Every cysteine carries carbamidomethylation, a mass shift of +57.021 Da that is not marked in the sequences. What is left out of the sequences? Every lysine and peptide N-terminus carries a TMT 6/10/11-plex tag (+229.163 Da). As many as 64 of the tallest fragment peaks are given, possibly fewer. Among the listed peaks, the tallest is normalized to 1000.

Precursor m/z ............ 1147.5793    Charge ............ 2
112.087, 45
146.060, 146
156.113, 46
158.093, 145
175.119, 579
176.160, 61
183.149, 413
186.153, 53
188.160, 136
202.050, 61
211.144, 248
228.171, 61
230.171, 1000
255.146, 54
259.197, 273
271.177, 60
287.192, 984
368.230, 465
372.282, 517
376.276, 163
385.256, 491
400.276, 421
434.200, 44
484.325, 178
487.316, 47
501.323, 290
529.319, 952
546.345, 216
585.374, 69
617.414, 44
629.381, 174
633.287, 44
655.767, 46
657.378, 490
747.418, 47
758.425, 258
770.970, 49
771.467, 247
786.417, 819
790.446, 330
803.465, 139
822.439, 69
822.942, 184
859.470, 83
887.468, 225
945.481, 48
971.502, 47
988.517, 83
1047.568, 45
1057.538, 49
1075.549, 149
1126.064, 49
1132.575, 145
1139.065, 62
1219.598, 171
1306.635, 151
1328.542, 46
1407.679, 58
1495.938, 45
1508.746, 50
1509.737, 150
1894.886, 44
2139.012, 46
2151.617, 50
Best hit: GLEQETTSSGSQGW(diox)TVPIR (prob. 0.55)
Labelled peaks: 230.171 is tag ion; 287.192 is b(1); 529.319 is b(3); 786.417 is b(5); 175.119 is y(1); 372.282 is a(2); 385.256 is y(3); 657.378 is b(4); 368.230 is y(3)-NH3; 400.276 is b(2); 183.149 is int PI-CO; 501.323 is a(3); 259.197 is a(1); 758.425 is a(5); 211.144 is int PI; 887.468 is b(6); 484.325 is y(4); 629.381 is a(4); 1219.598 is b(10); 1306.635 is b(11); 1075.549 is b(8); 1132.575 is y(10); 158.093 is y(1)-NH3; 859.470 is a(6); 988.517 is b(7); 585.374 is y(5); 1139.065 is precursor-NH3++; 271.177 is y(2)-NH3; 1407.679 is y(13); 1508.746 is y(14); 1057.538 is b(8)-H2O; 112.087 is imm(R-NH3); 1894.886 is y(17)

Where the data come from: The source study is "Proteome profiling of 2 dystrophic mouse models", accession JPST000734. The sample analysed here came from Mus musculus. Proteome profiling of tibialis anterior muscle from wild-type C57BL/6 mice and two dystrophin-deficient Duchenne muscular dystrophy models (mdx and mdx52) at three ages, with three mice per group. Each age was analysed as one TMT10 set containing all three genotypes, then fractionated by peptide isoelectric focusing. Conditions of this sample: strain: C57BL/6 background; material: tibialis anterior muscle; health: mixed: healthy and Duchenne muscular dystrophy models; time: 80 weeks of age; multiplexed genotypes: wild type, mdx, mdx52 (3 mice each); fraction: IEF fraction 48. Proteins were cut into peptides with trypsin. Acquisition details: instrument Q Exactive, fragmentation HCD.